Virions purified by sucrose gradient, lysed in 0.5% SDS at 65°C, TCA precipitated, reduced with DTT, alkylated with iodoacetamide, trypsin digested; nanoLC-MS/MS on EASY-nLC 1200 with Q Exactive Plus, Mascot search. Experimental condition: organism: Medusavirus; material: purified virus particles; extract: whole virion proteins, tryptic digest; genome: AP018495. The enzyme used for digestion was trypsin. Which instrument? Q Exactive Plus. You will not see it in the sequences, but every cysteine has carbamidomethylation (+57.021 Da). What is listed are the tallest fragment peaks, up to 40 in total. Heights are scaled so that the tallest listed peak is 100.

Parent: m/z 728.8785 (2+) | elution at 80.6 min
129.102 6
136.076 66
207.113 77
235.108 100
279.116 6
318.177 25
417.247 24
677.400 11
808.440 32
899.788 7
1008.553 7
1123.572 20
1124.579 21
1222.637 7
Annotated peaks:
318.177: y3 +GNK
417.247: y4 +V
677.400: y6 +FL
808.440: y7 +M
1008.553: y9 +SI
1123.572: y10 +D
1222.637: y11 +V
235.108: b2 +YA
129.102: y1-H2O
207.113: a2
279.116: internal MF
136.076: imm(Y)
1124.579: y10 isotope
Match: YAVDSIMFLVGNK 0.99
Modifications: none | Chemical formula: C67H105N15O19S | Calculated monoisotopic mass: 1455.7432 Da | Error: -0.5 ppm | Backbone bonds with an ion: 7 of 12 | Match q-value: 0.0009 | Precursor neutral mass: 1455.742 Da